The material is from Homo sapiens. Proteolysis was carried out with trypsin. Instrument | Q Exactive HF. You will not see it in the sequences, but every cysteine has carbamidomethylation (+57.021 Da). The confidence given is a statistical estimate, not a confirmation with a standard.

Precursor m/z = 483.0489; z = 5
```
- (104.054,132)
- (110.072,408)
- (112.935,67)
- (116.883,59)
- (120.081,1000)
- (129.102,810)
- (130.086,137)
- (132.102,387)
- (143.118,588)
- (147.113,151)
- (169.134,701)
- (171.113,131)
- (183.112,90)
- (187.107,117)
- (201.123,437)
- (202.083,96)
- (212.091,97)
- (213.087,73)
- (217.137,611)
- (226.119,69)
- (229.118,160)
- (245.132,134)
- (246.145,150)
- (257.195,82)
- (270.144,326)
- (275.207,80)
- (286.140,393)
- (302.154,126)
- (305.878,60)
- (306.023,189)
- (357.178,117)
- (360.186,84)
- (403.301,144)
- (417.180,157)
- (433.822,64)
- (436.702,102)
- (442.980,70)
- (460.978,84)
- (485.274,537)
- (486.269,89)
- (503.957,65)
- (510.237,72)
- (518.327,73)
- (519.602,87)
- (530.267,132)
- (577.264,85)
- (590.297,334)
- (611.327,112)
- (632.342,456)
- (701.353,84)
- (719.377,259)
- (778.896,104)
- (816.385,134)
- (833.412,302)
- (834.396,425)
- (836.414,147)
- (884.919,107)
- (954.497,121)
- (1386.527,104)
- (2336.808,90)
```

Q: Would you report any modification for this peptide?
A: No, none to report.

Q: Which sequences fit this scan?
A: IMGLDLPDGGHLTHGFMTDKKK
Match probability: 99%

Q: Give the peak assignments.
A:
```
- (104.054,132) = Imm-M
- (110.072,408) = Imm-H
- (112.935,67) = ?
- (116.883,59) = ?
- (120.081,1000) = Imm-F
- (129.102,810) = y1-H2O
- (130.086,137) = y1-NH3
- (132.102,387) = ?
- (143.118,588) = ?
- (147.113,151) = y1
- (169.134,701) = ?
- (171.113,131) = ?
- (183.112,90) = ?
- (187.107,117) = ?
- (201.123,437) = ?
- (202.083,96) = ?
- (212.091,97) = ?
- (213.087,73) = ?
- (217.137,611) = a2
- (226.119,69) = ?
- (229.118,160) = ?
- (245.132,134) = b2
- (246.145,150) = ?
- (257.195,82) = y2-H2O
- (270.144,326) = ?
- (275.207,80) = y2
- (286.140,393) = internal GLD
- (302.154,126) = b3
- (305.878,60) = ?
- (306.023,189) = ?
- (357.178,117) = ?
- (360.186,84) = ?
- (403.301,144) = y3
- (417.180,157) = internal MGLD
- (433.822,64) = ?
- (436.702,102) = ?
- (442.980,70) = ?
- (460.978,84) = ?
- (485.274,537) = ?
- (486.269,89) = ?
- (503.957,65) = ?
- (510.237,72) = ?
- (518.327,73) = y4
- (519.602,87) = y14+++
- (530.267,132) = b5
- (577.264,85) = ?
- (590.297,334) = y16+++
- (611.327,112) = ?
- (632.342,456) = ?
- (701.353,84) = ?
- (719.377,259) = ?
- (778.896,104) = y14++
- (816.385,134) = ?
- (833.412,302) = ?
- (834.396,425) = ?
- (836.414,147) = y15++
- (884.919,107) = ?
- (954.497,121) = y8
- (1386.527,104) = ?
- (2336.808,90) = ?
```

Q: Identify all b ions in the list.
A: b2, b3 and b5.